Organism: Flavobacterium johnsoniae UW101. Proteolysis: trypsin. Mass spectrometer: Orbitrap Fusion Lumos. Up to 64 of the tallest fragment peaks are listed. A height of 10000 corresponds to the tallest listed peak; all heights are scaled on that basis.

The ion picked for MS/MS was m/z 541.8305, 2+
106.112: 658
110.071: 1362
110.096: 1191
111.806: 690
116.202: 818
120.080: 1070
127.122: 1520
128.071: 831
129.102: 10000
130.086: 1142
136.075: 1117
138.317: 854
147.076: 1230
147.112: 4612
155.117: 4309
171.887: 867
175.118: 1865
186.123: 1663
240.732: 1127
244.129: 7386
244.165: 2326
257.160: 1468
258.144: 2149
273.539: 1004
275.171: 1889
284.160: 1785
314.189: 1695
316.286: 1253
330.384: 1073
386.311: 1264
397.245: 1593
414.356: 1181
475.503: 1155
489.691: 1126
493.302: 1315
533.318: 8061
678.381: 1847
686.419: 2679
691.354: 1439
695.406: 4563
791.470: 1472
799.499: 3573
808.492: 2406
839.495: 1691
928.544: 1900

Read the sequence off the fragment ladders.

Given a precursor m/z of 541.8305 and a charge of 2+, the neutral mass equals 1081.646 Da.

y ladder as read from the C-terminus, with water plus a proton (19.018) as the base:
y1 147.112: +128.094 = K
y2 275.171: +128.059 = Q
y? 686.419: +411.248 = a stretch that the mass alone does not identify
y? 799.499: +113.080 = L/I
y? 928.544: +129.045 = E
From the end of the y ladder to the whole peptide (MH+): 154.11 = K with the terminal +26.02

Reading the b ions from the N-terminus, with a proton (1.007) as the start:
b1 155.117: +154.110 = K with the terminal +26.02
b2 284.160: +129.043 = E
b3 397.245: +113.085 = L/I
b? 695.406: +298.161 = a stretch that the mass alone does not identify
b? 808.492: +113.086 = L/I
MH+ less water exceeds the last b ion by 256.15, corresponding to tentatively K + Q, order unknown

These singly charged ions give only part of the sequence: [+26.0157]-KEL(298.161 Da)LQK. L = Leu or Ile.

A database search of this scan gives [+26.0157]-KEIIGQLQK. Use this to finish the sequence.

298.161 = IGQ (calculated 298.164)
Its calculated mass is 1081.650 Da, and the precursor gives 1081.646.

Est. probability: 90%
Peak labels: y1-H2O at 129.10 | parent-NH3++ at 533.32 | y1 at 147.11 | b6 at 695.41 | b1 at 155.12 | y7 at 799.50 | y6 at 686.42 | b7 at 808.49 | y2-NH3 at 258.14 | y8 at 928.54 | y2 at 275.17 | b6-NH3 at 678.38 | b2 at 284.16 | b3 at 397.25 | a1 at 127.12 | b7-NH3 at 791.47 | y2-H2O at 257.16 | b4-NH3 at 493.30 | y1-NH3 at 130.09